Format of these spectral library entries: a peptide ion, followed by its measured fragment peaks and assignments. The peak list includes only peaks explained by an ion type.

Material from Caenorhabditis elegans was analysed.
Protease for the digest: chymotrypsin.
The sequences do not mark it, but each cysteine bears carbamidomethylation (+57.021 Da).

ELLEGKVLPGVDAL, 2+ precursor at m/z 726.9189
132.102 171 y1+
203.139 179 y2+
215.139 804 a2+
225.124 161 b2-H2O+
243.134 717 b2+
254.150 237 int(PGV)
338.209 173 b3-H2O+
343.161 127 int(GVDA)
367.234 126 int(VLPG)
369.178 847 int(PGVD)
398.276 96 int(GKVL)
440.215 244 int(PGVDA)
485.262 98 b4+
553.299 305 y6-H2O+
571.310 999 y6+
670.379 113 b6+
751.436 300 b7-H2O+
769.448 203 b7+
864.521 169 b8-H2O+
882.530 249 b8+
1036.603 108 b10+
Confidence: very high, 99%

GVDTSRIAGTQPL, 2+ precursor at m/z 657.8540
129.102 335 a2+
157.097 66 b2+
229.155 999 y2+
339.203 41 y3-H2O+
616.305 84 b6+
729.392 33 b7+
772.430 45 a8+
800.426 92 b8+
857.448 48 b9+
940.485 85 b10-H2O+
958.496 115 b10+
1058.559 593 a11+
1068.541 41 b11-H2O+
1086.553 606 b11+
1158.608 60 y11+
Confidence: very high, 99%

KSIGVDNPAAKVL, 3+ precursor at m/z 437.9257
132.102 585 y1+
198.124 165 b2-H2O+
231.170 108 y2+
240.134 366 int(PAA)
258.145 154 int(SIG)
271.177 180 int(AAK)
299.207 144 int(AKV)
311.208 123 b3-H2O+
329.219 244 b3+
359.266 191 y3+
368.229 416 b4-H2O+
370.245 346 int(AAKV)
385.208 195 int(IGVD)
386.241 276 b4+
430.303 239 y4+
457.314 132 a5+
467.299 366 b5-H2O+
485.308 484 b5+
501.339 225 y5+
598.393 999 y6+
600.336 530 b6+
697.350 175 b7-NH3+
714.378 359 b7+
Confidence: very high, 99%